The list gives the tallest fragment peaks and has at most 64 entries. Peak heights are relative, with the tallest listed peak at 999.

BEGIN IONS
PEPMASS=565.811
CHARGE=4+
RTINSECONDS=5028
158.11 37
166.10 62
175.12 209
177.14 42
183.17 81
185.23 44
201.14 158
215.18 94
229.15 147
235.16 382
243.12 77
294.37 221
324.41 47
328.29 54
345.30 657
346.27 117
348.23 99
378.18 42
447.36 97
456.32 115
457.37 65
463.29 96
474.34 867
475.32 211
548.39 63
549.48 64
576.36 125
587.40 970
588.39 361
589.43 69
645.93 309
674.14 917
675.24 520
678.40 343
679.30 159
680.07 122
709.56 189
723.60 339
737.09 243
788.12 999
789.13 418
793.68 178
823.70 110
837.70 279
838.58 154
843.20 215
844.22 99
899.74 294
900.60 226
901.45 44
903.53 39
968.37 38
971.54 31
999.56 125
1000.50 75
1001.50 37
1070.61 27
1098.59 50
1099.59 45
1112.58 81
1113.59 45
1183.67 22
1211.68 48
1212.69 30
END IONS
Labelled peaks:
y1	175.12
y3	345.30
y4	474.34
y5	587.40
y5²⁺	294.37
y13²⁺	737.09
y14²⁺	793.68
y15²⁺	843.20
y16²⁺	899.74
y17³⁺	645.93
y18³⁺	678.40
b2	229.15
b4	463.29
b5	576.36
b8	903.53
b14²⁺	788.12
b15²⁺	837.70
y1-NH3	158.11
y3-NH3	328.29
y4-H2O	456.32
y10-H2O	1098.59
y11-H2O	1211.68
a2	201.14
a5	548.39
y4 iso1	475.32
y5 iso1	588.39
Possible sequences: {"LDPHLVLDQLRCNGVLEGIR": "near certain, 99%"}
Modifications: none
Chemical formula: C98H166N30O29S
Monoisotopic mass: 2259.2158 Da
Explained intensity: 58%
Backbone bonds with an ion: 12 of 19
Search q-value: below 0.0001
Neutral mass: 2259.215 Da
Order taken from the database: L1-D2, Q9-G14, G18-I19

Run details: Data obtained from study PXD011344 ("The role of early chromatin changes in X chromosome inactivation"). Source organism: Mus musculus. Experimental condition: strain: TX1072 female embryonic stem cell line or derived clone; material: embryonic stem cell nuclear extract; extract: anti-FLAG immunoprecipitation, on-bead digest. Protein digestion was performed with trypsin. MS/MS on Orbitrap Fusion, fragmentation by HCD. Fragment tolerance: 0.5 m/z.